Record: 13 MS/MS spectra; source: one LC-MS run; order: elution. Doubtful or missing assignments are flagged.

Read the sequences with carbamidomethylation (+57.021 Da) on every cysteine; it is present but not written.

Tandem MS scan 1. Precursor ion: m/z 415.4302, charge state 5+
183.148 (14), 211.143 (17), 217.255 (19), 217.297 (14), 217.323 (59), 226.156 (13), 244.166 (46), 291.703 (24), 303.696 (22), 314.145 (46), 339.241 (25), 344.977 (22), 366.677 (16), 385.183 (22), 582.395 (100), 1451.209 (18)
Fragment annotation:
* 244.17 = y2 +PK
* 582.40 = y5 +PLK
* 291.70 = y5++
* 314.15 = b3 +ANQ
* 385.18 = b4 +A
* 226.16 = y2-H2O
* 183.15 = internal LP-CO
* 211.14 = internal LP
* 339.24 = internal PLK
Potential peptides: {"ANQAYVDLHGTAHLPLKPK": "toss-up"}
Measured neutral mass: 2072.115 Da

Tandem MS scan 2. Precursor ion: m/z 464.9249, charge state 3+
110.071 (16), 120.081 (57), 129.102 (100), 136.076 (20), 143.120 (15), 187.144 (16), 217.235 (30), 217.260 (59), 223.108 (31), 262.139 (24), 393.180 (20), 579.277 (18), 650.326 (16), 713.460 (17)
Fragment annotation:
* 262.14 = y2 +DK
* 393.18 = y3 +M
* 579.28 = y5 +SV
* 650.33 = y6 +A
* 129.10 = y1-H2O
* 120.08 = F immonium
Potential peptides: {"IKFIGPSASVMDK": "very likely"}
Share of listed intensity explained: 53%
Measured neutral mass: 1391.753 Da

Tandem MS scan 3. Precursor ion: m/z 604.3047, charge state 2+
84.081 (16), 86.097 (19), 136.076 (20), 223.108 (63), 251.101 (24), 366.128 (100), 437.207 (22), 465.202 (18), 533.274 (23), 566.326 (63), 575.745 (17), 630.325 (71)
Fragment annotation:
* 533.27 = y5
* 630.33 = y6 +P
* 251.10 = b2 +SY
* 366.13 = b3 +D
* 566.33 = y6-CH4SO
* 223.11 = a2
* 84.08 = K-NH3 immonium
* 86.10 = L/I immonium
* 136.08 = Y immonium
Potential peptides: {"SYDVLPPAM[Oxidation]AK": "near certain"}
Share of listed intensity explained: 88%
Protein's organism: Streptococcus mutans
Measured neutral mass: 1206.595 Da

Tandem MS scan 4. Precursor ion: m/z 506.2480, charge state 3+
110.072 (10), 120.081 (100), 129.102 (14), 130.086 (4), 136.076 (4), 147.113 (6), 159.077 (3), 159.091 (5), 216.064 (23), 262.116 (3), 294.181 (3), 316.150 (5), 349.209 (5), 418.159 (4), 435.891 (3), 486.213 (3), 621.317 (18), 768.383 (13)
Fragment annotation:
* 147.11 = y1 +K
* 349.21 = y3 +TT
* 621.32 = y6 +NGT
* 768.38 = y7 +F
* 418.16 = b4
* 129.10 = y1-H2O
* 130.09 = y1-NH3
* 159.08 = internal GT
* 316.15 = internal SDL
* 120.08 = F immonium
Potential peptides: {"TNSDLAFFNGTTTK": "very likely"}
Share of listed intensity explained: 76%
Protein's organism: Streptococcus mutans
Measured neutral mass: 1515.722 Da

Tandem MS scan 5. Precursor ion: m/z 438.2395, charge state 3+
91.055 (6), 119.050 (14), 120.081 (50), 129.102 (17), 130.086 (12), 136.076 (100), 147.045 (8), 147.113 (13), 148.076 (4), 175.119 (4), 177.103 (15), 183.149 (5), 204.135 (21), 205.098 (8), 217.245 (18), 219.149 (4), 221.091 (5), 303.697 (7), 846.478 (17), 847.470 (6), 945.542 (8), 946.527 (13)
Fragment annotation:
* 147.11 = y1 +K
* 204.14 = y2 +G
* 846.48 = y7
* 945.54 = y8 +V
* 221.09 = b2 +YG
* 129.10 = y1-H2O
* 130.09 = y1-NH3
* 177.10 = internal GF-CO
* 205.10 = internal GF
* 120.08 = F immonium
* 136.08 = Y immonium
Potential peptides: {"YGFVLRFPEGK": "near certain"}
Share of listed intensity explained: 74%
Measured neutral mass: 1311.697 Da

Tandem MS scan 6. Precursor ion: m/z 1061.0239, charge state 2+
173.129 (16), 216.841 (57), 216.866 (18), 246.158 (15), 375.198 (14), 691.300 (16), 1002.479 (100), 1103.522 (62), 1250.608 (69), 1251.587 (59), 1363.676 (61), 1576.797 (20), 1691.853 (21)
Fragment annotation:
* 246.16 = y2 +AR
* 375.20 = y3 +E
* 1251.59 = y11
* 1691.85 = y16
* 173.13 = a2
Potential peptides: {"TVTGANGGVIFTPTISDDEAR": "toss-up"}
Measured neutral mass: 2120.033 Da

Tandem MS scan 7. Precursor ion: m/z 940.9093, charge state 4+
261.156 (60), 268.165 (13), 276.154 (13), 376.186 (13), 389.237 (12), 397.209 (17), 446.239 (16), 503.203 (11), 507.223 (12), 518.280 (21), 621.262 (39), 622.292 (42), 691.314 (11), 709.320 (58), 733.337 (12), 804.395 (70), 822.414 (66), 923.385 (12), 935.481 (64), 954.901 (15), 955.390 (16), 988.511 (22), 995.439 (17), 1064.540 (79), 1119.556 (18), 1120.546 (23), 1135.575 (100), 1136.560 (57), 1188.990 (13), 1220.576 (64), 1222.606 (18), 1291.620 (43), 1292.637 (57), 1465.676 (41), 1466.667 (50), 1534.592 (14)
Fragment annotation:
* 261.16 = y2 +NK
* 376.19 = y3 +D
* 507.22 = y4 +M
* 621.26 = y5 +N
* 995.44 = y8 +NM[Oxidation]I
* 1534.59 = y13
* 622.29 = b6
* 709.32 = b7 +S
* 822.41 = b8 +I
* 935.48 = b9 +L
* 1064.54 = b10 +E
* 1135.58 = b11 +A
* 691.31 = b7-H2O
* 804.40 = b8-H2O
Potential peptides: {"AANDHLSILEAWSDNDTPYLHDDGDNM[Oxidation]INMDNK": "very likely"}
Share of listed intensity explained: 53%
Protein's organism: Streptococcus mutans
Measured neutral mass: 3759.608 Da

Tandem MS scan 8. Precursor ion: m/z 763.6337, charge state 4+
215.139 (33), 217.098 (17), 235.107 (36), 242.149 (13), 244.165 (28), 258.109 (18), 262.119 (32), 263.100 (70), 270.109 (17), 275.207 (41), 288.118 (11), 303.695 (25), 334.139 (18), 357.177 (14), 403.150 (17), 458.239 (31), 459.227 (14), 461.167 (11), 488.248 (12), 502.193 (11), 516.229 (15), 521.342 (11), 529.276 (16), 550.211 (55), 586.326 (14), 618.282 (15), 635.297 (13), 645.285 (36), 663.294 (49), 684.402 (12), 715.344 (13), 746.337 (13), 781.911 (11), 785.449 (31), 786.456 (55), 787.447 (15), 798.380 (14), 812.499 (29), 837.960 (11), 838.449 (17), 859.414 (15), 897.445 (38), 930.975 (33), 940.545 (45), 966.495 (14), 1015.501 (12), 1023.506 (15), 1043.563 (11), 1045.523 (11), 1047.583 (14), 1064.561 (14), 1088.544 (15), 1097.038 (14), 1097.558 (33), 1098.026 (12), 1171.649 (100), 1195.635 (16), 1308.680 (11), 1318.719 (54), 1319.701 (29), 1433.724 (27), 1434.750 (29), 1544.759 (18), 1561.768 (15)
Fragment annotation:
* 275.21 = y2 +KK
* 521.34 = y4 +FV
* 684.40 = y5 +Y
* 812.50 = y6 +K
* 1171.65 = y9 +PFD
* 586.33 = y9++
* 1318.72 = y10 +F
* 1433.72 = y11 +D
* 930.98 = y15++
* 966.50 = y16++ +A
* 1023.51 = y17++ +N
* 1097.04 = y18++ +F
* 263.10 = b2 +FD
* 334.14 = b3 +A
* 550.21 = b5 +SE
* 663.29 = b6 +I
* 859.41 = b8 +PV
* 1544.76 = y12-NH3
* 1088.54 = y18-NH3++
* 645.29 = b6-H2O
* 235.11 = a2
* 635.30 = a6
* 242.15 = internal IQ
* 258.11 = internal AGE
* 262.12 = internal FN
* 270.11 = internal ASE-H2O
* 288.12 = internal ASE
* 357.18 = internal IQD
* 458.24 = internal PVFN
* 488.25 = internal PFDK
* 529.28 = internal PVFNA
* 798.38 = internal PFDKYF
Potential peptides: {"FDASEIPVFNAGEIQDFPFDKYFVKK": "near certain"}
Share of listed intensity explained: 57%
Protein's organism: Streptococcus mutans
Measured neutral mass: 3050.506 Da

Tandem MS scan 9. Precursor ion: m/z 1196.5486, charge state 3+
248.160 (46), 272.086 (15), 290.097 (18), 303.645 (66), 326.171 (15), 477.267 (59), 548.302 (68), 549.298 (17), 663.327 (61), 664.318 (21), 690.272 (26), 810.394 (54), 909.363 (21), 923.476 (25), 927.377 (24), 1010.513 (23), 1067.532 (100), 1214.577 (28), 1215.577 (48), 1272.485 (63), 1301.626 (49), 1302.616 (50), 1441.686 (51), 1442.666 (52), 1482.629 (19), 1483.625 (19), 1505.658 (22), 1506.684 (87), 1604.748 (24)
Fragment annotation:
* 248.16 = y2 +TK
* 477.27 = y4 +TQ
* 548.30 = y5 +A
* 663.33 = y6 +D
* 810.39 = y7 +F
* 923.48 = y8 +L
* 1010.51 = y9 +S
* 1067.53 = y10 +G
* 1301.63 = y12 +SF
* 1604.75 = y15 +VGM[Oxidation]
* 927.38 = b9
* 1272.49 = b12 +TED
* 1482.63 = b14 +PI
* 1441.69 = y14-CH4SO
* 690.27 = b7-NH3
* 909.36 = b9-H2O
* 272.09 = internal SSD-H2O
* 290.10 = internal SSD
* 326.17 = internal DPI
* 1483.63 = b14 M+1
Potential peptides: {"AAANESYGYTEDPIVSSDIVGM[Oxidation]SFGSLFDATQTK": "very likely"}
Share of listed intensity explained: 67%
Protein's organism: Streptococcus mutans
Measured neutral mass: 3586.624 Da

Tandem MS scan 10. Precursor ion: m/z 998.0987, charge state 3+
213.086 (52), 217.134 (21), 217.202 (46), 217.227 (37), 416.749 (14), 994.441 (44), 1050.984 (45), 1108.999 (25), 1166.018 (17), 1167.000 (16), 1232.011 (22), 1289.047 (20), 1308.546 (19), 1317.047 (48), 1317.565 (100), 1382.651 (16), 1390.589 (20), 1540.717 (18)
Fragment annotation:
* 994.44 = y17++
* 1050.98 = y18++ +I
* 1166.02 = y20++ +DD
* 1317.05 = y23++ +GNM
* 1390.59 = y24++ +F
* 213.09 = b2 +DP
* 1308.55 = y23-NH3++
Potential peptides: {"DPFGNMDDIFNQLMGNMGGYNSENRR": "toss-up"}
Measured neutral mass: 2991.274 Da

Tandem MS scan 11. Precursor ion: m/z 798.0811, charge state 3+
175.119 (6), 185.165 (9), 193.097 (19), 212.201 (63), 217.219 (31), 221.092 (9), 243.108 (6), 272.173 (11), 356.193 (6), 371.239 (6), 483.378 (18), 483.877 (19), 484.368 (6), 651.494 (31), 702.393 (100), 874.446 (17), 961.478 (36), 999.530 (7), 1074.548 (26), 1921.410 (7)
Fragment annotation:
* 175.12 = y1 +R
* 272.17 = y2 +P
* 371.24 = y3 +V
* 702.39 = y6 +PAY
* 874.45 = y8 +GD
* 961.48 = y9 +S
* 1074.55 = y10 +L
* 221.09 = b2 +GY
* 999.53 = b9
* 193.10 = a2
* 243.11 = internal NQ
* 356.19 = internal INQ
Potential peptides: {"GYNPINQIVGYVLSGDPAYVPR": "very likely"}
Share of listed intensity explained: 57%
Protein's organism: Streptococcus mutans
Measured neutral mass: 2391.221 Da

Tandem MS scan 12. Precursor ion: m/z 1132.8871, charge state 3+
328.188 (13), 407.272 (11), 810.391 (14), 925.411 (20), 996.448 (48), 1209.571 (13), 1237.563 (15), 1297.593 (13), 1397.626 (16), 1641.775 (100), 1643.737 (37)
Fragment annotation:
* 810.39 = y6
* 925.41 = y7 +D
* 996.45 = y8 +A
* 1209.57 = y10 +NV
* 1397.63 = y12 +TS
* 1641.78 = y14 +PF
* 328.19 = b3 +IVD
Potential peptides: {"IVDMVELLNEVDTQGVPFTSNVADNINYMR": "toss-up"}
Measured neutral mass: 3395.639 Da

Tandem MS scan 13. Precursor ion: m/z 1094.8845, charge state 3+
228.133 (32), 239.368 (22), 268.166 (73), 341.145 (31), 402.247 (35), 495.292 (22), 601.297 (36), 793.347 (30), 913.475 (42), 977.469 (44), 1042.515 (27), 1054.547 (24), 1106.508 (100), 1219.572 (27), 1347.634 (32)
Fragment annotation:
* 402.25 = y3 +LNR
* 793.35 = y6 +M[Oxidation]DE
* 977.47 = y8 +AL
* 1106.51 = y9 +E
* 1347.63 = y11 +QL
* 228.13 = b2 +NL
* 495.29 = b5 +PGI
* 913.48 = y8-CH4SO
* 601.30 = y10-H2O++
* 1042.52 = y18-NH3++
* 268.17 = internal LPG
* 341.15 = internal PQD
Potential peptides: {"NLPGIPQDFLSVFFTTSAQLEALM[Oxidation]DELNR": "very likely"}
Share of listed intensity explained: 87%
Protein's organism: Streptococcus mutans
Measured neutral mass: 3281.632 Da

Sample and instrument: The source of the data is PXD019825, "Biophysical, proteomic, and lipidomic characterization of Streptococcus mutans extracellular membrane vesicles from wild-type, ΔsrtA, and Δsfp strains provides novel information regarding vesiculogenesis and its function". Organism: Streptococcus mutans serotype C. The sample: material: cytoplasmic membrane; medium: Terleckyj defined medium; genotype: sfp deletion. Proteolytic enzyme: trypsin. Acquired on Q Exactive HF.